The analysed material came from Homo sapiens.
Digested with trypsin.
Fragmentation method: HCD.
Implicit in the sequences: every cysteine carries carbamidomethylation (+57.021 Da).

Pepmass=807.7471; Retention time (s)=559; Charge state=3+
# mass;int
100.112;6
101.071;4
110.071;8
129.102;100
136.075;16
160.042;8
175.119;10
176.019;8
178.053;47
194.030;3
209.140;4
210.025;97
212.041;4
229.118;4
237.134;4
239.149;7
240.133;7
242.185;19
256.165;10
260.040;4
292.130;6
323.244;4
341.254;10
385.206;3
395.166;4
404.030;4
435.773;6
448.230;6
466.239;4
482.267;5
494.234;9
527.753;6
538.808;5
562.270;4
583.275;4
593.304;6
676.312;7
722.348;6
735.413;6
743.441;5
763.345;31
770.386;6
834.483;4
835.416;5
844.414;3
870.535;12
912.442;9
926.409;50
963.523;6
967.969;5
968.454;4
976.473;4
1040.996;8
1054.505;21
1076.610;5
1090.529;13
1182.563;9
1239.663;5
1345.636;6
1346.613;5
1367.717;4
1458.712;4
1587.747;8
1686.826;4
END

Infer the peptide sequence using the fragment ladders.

Precursor at m/z 807.7471 and 3+, hence neutral mass 2420.219 Da.

The y ladder begins at 19.018 (water plus a proton) and is read from the C-terminus:
y1 175.119: +156.101 = R
y3 448.230: +273.111 = possibly C(+57.02) + L/I, or S + W (order not shown)
y4 562.270: +114.040 = N
y5 676.312: +114.042 = N
y6 763.345: +87.033 = S
y7 926.409: +163.064 = Y
y8 1054.505: +128.096 = K
y9 1182.563: +128.058 = Q
y10 1345.636: +163.073 = Y
y11 1458.712: +113.076 = L/I
y12 1587.747: +129.035 = E
y13 1686.826: +99.079 = V
Gap between the last y ion and the whole peptide (MH+): 734.40 = residues not identified by this step

Start at 1.007 (a proton) and follow the b series from the N-terminus:
b2 242.185: +241.178 = possibly K + L/I (order not shown)
b3 341.254: +99.069 = V
b? 735.413: +394.159 = residues not identified by this step
b? 834.483: +99.070 = V
b? 963.523: +129.040 = E
b? 1076.610: +113.087 = L/I
b? 1239.663: +163.053 = Y
b? 1367.717: +128.054 = Q

Reading, N- to C-terminus: [241.178 Da]V[394.159 Da]VELYQKYSNN[273.111 Da]R (unresolved stretches are given as masses). Read L as L or I.

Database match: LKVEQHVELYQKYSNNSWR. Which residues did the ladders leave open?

LK weighs 241.179, for the gap of 241.178.
EQH weighs 394.160, for the gap of 394.159.
SW weighs 273.111, for the gap of 273.111.
Whole peptide: calculated 2420.224 Da, measured 2420.219.

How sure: high, 99%
Labelled peaks: 101.071 (immonium Q), 110.071 (immonium H), 136.075 (immonium Y), 175.119 (y1), 209.140 (internal-HV-CO), 229.118 (internal-VE), 237.134 (internal-HV), 242.185 (b2), 292.130 (internal-YQ), 323.244 (b3-H2O), 341.254 (b3), 395.166 (internal-EQH), 448.230 (y3), 482.267 (b8++), 494.234 (internal-VEQH), 527.753 (y8++), 538.808 (b9++), 562.270 (y4), 583.275 (y9-NH3++), 676.312 (y5), 735.413 (b6), 763.345 (y6), 834.483 (b7), 912.442 (y14++), 926.409 (y7), 963.523 (b8), 967.969 (y15-NH3++), 976.473 (y15++), 1040.996 (y16++), 1054.505 (y8), 1076.610 (b9), 1090.529 (y17++), 1182.563 (y9), 1239.663 (b10), 1345.636 (y10), 1367.717 (b11), 1458.712 (y11), 1587.747 (y12), 1686.826 (y13)